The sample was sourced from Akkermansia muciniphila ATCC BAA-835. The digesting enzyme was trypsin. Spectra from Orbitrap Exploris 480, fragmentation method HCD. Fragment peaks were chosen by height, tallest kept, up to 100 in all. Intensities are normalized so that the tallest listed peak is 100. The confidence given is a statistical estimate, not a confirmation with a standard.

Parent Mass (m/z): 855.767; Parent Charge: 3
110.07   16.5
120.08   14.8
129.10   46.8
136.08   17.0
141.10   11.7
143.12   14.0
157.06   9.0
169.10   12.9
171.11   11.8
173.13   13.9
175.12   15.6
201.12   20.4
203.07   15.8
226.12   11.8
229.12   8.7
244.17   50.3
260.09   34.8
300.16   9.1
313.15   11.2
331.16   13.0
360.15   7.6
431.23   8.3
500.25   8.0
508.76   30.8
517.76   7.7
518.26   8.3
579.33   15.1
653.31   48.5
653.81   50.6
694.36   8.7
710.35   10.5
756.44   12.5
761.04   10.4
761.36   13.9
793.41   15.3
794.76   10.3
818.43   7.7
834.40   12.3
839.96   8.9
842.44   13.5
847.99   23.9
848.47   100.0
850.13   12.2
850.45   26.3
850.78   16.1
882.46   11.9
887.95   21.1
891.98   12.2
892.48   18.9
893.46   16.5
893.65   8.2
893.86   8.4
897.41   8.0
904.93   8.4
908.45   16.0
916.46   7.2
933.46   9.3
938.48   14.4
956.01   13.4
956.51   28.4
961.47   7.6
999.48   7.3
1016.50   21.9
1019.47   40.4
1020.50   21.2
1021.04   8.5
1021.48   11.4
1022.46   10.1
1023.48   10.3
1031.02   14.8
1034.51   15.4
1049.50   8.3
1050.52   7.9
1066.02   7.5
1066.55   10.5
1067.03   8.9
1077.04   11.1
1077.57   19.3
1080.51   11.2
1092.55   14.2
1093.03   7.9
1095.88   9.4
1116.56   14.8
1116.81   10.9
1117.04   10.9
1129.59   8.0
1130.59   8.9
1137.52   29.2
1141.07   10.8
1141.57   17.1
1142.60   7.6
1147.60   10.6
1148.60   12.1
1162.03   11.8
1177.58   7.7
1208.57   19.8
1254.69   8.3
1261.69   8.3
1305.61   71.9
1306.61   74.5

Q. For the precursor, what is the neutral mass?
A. Taking the proton mass 1.00728 off the m/z and then multiplying by 3 gives 2564.279 Da.

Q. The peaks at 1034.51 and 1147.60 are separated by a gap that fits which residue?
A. The two peaks differ by 113.09; this matches leucine or isoleucine (L/I), residue mass 113.08.

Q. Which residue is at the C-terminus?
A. R, arginine.

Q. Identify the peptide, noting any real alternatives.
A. QKVEDYAVTILPAGGN[+0.9840]DVDLYQR
Confidence in the match: confident
Next best: none close

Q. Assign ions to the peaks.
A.
1306.61,y12 isotope
1305.61,y12
653.81,y12++ isotope
653.31,y12++
508.76,b9-H2O++
1137.52,y10
1016.50,b9-H2O
1208.57,y11
136.08,imm. Y
893.46,y17-NH3++
908.45,y7
175.12,y1
1034.51,b9
793.41,y6
579.33,y4
120.08,b2-H2O++
834.40,b7
226.12,int PAG
1080.51,y9
1147.60,b10
1023.48,y8
933.46,b8
1130.59,b10-NH3
694.36,y5
518.26,b9++ isotope
1129.59,b10-H2O
1050.52,b20++
517.76,b9++

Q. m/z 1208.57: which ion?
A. m/z 1208.57 is due to y11, that is, the last 11 residues (AGGNDVDLYQR), charge 1+.

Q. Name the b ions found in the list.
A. b7, b8, b9, b10 and b20.

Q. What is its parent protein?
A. Type II and III secretion system protein (Amuc_1098, B2UR39), residues 402 to 424.

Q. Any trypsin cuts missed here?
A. After K2; 1 in total.